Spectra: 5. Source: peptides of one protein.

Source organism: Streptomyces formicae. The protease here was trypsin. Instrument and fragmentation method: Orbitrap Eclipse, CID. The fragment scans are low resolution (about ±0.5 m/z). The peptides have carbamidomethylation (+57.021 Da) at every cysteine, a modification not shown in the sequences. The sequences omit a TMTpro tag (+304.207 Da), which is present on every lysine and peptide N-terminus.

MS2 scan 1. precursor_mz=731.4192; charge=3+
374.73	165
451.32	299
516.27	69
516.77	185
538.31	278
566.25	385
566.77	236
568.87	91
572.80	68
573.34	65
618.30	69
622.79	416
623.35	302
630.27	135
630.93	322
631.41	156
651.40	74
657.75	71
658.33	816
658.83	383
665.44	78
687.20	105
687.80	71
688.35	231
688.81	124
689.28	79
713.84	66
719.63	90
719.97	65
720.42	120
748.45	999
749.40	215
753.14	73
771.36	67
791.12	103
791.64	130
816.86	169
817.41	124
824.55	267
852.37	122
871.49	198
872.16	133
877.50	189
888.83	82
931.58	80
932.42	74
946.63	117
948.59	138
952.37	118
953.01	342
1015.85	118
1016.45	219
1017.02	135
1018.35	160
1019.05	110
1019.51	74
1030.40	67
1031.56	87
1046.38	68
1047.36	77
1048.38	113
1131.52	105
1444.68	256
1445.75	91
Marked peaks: 451.32 = y1 | 538.31 = y2 | 651.40 = y3 | 748.45 = y4 | 374.73 = y4++ | 877.50 = y5 | 948.59 = y6 | 946.63 = b6 | 1131.52 = b8 | 566.25 = b8++ | 622.79 = b9++ | 658.33 = b10++ | 1444.68 = b11 | 771.36 = b12++ | 931.58 = y6-NH3 | 713.84 = b11-H2O++ | 749.40 = y4 M+1 | 1445.75 = b11 M+1
Suggested sequence: ELQDGVNALAEPLSK 0.99

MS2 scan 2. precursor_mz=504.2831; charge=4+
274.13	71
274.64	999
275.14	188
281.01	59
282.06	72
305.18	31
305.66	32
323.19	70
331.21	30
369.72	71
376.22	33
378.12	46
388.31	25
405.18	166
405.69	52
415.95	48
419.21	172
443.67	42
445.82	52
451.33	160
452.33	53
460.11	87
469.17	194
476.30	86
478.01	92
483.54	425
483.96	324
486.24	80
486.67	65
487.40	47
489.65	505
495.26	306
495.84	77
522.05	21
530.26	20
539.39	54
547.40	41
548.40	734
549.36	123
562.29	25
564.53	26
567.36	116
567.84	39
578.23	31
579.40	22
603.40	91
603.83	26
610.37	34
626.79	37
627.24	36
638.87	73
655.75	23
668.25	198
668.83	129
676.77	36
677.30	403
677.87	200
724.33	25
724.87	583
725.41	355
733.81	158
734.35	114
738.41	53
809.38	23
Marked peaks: 451.33 = y1 | 548.40 = y2 | 274.64 = y2++ | 603.40 = y8++ | 638.87 = y9++ | 376.22 = b1 | 610.37 = b3 | 809.38 = b5 | 469.17 = b6++ | 677.30 = b10++ | 733.81 = b11++ | 668.25 = b10-H2O++ | 724.87 = b11-H2O++ | 452.33 = y1 M+1 | 549.36 = y2 M+1
Suggested sequence: AYAQAQADETLPK 0.99

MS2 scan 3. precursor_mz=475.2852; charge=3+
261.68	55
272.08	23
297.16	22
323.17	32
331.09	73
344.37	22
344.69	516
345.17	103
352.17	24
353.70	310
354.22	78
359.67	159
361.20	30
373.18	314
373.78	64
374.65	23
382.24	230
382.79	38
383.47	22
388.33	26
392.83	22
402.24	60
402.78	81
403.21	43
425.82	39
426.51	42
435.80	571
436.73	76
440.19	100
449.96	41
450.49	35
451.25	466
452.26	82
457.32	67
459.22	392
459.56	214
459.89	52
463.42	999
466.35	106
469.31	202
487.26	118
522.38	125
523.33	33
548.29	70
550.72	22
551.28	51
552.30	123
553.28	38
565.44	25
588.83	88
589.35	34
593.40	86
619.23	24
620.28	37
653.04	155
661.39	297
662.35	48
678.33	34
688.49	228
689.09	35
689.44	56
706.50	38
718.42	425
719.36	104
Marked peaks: 451.25 = y1 | 552.30 = y2 | 706.50 = y4 | 353.70 = y4++ | 382.24 = y5++ | 548.29 = b2 | 661.39 = b3 | 718.42 = b4 | 359.67 = b4++ | 469.31 = precursor-H2O+++ | 452.26 = y1 M+1 | 553.28 = y2 M+1 | 662.35 = b3 M+1 | 719.36 = b4 M+1
Suggested sequence: ENIGPGTK 0.99

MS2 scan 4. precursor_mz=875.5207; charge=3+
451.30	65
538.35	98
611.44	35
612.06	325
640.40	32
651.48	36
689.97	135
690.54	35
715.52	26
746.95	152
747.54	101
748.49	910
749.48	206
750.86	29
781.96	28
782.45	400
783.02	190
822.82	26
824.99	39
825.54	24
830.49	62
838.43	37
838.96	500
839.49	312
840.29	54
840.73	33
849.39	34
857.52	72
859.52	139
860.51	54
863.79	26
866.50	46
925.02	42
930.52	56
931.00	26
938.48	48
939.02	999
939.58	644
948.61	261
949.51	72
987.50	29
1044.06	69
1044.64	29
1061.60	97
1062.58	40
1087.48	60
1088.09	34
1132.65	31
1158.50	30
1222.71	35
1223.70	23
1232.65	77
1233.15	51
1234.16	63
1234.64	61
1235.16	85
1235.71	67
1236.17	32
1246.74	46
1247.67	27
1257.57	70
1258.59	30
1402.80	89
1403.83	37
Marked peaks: 451.30 = y1 | 538.35 = y2 | 651.48 = y3 | 748.49 = y4 | 948.61 = y6 | 1061.60 = y7 | 1132.65 = y8 | 1246.74 = y9 | 1402.80 = y11 | 866.50 = b2 | 1222.71 = b5 | 612.06 = b5++ | 640.40 = b6++ | 689.97 = b7++ | 746.95 = b8++ | 782.45 = b9++ | 838.96 = b10++ | 939.02 = b12++ | 987.50 = b13++ | 1044.06 = b14++ | 859.52 = y5-H2O | 749.48 = y4 M+1 | 949.51 = y6 M+1 | 1062.58 = y7 M+1 | 1223.70 = b5 M+1 | 1247.67 = y9 M+1 | 1403.83 = y11 M+1
Suggested sequence: KELQDGVNALAEPLSK 0.99

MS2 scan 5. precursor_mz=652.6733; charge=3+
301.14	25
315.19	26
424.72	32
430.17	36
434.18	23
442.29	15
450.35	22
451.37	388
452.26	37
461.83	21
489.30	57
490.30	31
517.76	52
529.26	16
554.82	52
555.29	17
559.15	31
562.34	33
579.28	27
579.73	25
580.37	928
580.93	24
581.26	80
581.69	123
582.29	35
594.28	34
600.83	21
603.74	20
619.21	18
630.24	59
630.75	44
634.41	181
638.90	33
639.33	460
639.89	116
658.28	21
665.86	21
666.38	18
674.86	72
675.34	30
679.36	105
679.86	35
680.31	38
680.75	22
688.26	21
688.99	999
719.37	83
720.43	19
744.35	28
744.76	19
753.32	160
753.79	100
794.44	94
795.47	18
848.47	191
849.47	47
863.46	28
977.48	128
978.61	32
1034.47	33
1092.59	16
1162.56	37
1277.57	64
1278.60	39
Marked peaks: 451.37 = y1 | 580.37 = y2 | 679.36 = y3 | 794.44 = y4 | 461.83 = y5++ | 554.82 = y7++ | 434.18 = b1 | 719.37 = b4 | 848.47 = b5 | 977.48 = b6 | 489.30 = b6++ | 1034.47 = b7 | 517.76 = b7++ | 1162.56 = b8 | 581.69 = b8++ | 1277.57 = b9 | 639.33 = b9++ | 688.99 = b10++ | 753.32 = b11++ | 562.34 = y2-H2O | 630.24 = b9-H2O++ | 679.86 = b10-H2O++ | 744.35 = b11-H2O++ | 452.26 = y1 M+1 | 720.43 = b4 M+1 | 795.47 = y4 M+1 | 849.47 = b5 M+1 | 978.61 = b6 M+1 | 1278.60 = b9 M+1
Suggested sequence: EDGLEEGQDVEK 0.99

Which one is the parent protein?
Ferrous iron transport periplasmic protein EfeO, contains peptidase-M75 domain and (Frequently) cupredoxin-like domain (KY5_2273, A0A291Q6D4).

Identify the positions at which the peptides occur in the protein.
ENIGPGTK (90-97), AYAQAQADETLPK (150-162), EDGLEEGQDVEK (210-221), KELQDGVNALAEPLSK (367-382), ELQDGVNALAEPLSK (368-382).

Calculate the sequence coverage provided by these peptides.
The coverage comes to 49 of 391 residues, or 13%.